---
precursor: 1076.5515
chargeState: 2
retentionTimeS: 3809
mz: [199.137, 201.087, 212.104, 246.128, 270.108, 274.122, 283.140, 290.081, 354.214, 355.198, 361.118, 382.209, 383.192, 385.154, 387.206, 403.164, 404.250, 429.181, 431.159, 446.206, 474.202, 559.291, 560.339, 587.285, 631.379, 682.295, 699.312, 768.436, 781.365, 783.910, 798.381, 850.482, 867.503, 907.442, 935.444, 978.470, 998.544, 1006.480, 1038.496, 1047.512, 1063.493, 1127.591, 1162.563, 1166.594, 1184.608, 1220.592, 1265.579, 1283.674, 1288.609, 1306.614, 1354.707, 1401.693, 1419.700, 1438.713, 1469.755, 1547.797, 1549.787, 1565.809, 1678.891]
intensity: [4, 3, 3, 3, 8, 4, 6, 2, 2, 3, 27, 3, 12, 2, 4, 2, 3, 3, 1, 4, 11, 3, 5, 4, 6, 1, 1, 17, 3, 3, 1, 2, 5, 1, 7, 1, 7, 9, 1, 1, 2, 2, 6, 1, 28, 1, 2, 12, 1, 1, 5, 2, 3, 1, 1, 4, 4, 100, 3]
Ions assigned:
- b2, 201.087
- internal PN, 212.104
- internal C[+57.0215]L-CO, 246.128
- internal C[+57.0215]L, 274.122
- internal PNA, 283.140
- internal EC[+57.0215], 290.081
- b3, 361.118
- internal PNAV, 382.209
- internal EC[+57.0215]L-H2O, 385.154
- internal C[+57.0215]LL, 387.206
- internal EC[+57.0215]L, 403.164
- y4, 404.250
- a4, 446.206
- b4, 474.202
- a5, 559.291
- y6, 560.339
- b5, 587.285
- y7, 631.379
- y8, 768.436
- b7, 798.381
- y9-NH3, 850.482
- y9, 867.503
- y10, 998.544
- y11, 1127.591
- y12-H2O, 1166.594
- y12, 1184.608
- y13, 1283.674
- y14, 1354.707
- y16-H2O, 1547.797
- y16, 1565.809
- y17, 1678.891
Putative peptide: AEC[+57.0215]LLPNAVGEMVHAGVGSIK
Probability correct: 99%
Mods: carbamidomethylation on C3
Theoretical neutral mass: 2151.0816 Da
Precursor mass error: +3.2 ppm
Explained intensity: 77%
Cleavages seen: 14 of 20
Protein match: Nucleotidyl transferase domain-containing protein (FUT82_15020, A0A0B7GYW3)
Location: 246-266
Residues whose order the peaks leave open: A1-E2, P6-N7, G16-V17, G18-K21

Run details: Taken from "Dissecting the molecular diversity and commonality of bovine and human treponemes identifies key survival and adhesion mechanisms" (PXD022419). Conditions of this sample: organism: Treponema phagedenis; material: cell pellet. The peptides result from digestion with trypsin. MS instrument: Q Exactive.